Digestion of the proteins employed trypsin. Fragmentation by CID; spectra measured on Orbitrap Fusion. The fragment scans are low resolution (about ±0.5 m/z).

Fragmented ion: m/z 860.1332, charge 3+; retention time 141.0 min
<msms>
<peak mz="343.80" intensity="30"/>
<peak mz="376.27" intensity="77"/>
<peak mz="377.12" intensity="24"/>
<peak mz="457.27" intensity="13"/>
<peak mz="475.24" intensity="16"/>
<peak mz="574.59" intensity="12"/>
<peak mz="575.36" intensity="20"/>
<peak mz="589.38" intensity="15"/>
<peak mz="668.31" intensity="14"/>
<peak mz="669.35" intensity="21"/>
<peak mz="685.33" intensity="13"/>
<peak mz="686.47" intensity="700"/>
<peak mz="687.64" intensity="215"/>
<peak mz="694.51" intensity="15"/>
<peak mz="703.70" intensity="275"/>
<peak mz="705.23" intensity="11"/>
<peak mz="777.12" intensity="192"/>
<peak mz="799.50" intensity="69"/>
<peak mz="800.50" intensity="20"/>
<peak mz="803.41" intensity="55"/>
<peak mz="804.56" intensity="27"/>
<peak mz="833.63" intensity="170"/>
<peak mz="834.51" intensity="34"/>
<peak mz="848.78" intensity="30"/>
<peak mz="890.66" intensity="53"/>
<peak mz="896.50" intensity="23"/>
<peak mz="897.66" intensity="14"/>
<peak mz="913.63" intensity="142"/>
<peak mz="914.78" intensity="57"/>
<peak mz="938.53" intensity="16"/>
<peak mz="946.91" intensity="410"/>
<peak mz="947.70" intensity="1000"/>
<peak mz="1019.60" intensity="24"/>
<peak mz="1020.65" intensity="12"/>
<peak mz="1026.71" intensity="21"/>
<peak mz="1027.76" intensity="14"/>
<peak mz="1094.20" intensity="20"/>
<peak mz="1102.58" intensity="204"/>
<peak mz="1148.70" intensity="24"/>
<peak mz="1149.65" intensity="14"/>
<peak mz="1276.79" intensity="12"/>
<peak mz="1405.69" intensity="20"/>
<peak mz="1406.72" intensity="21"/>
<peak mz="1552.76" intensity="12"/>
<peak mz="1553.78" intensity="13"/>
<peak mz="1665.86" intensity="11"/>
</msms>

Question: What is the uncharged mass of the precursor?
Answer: 2577.378 Da, from (m/z − 1.00728) × 3.

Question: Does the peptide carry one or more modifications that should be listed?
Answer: Yes, the following: a TMT 6/10/11-plex tag on the N-terminus and a TMT 6/10/11-plex tag on K18.

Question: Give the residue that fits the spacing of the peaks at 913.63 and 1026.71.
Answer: The gap equals 113.08 and corresponds to leucine or isoleucine (L/I), which has a residue mass of 113.08.

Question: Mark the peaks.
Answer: 376.27 is y1, 686.47 is y4, 343.80 is y4^2+, 799.50 is y5, 913.63 is y6, 1026.71 is y7, 803.41 is b5, 1019.60 is b7, 1148.70 is b8, 1405.69 is b10, 703.70 is b10^2+, 1552.76 is b11, 777.12 is b11^2+, 1665.86 is b12, 833.63 is b12^2+, 946.91 is b14^2+, 669.35 is y4-NH3, 896.50 is y6-NH3, 377.12 is y1 isotope, 687.64 is y4 isotope, 800.50 is y5 isotope, 804.56 is b5 isotope, 897.66 is y6-NH3 isotope, 914.78 is y6 isotope, 1020.65 is b7 isotope, 1027.76 is y7 isotope, 1149.65 is b8 isotope, 1406.72 is b10 isotope, 1553.78 is b11 isotope

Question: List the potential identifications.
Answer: (tmt)-TMLEVSEEQEFINLPNVK(tmt) (prob. 99%)

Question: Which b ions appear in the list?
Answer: b5, b7, b8, b10, b11, b12 and b14.

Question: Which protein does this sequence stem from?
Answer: WSKP1 protein (PAPYR_6007, A0ABQ8UGE2), residues 44 to 61.

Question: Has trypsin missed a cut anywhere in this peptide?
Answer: No.

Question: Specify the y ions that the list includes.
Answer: y1, y4, y5, y6 and y7.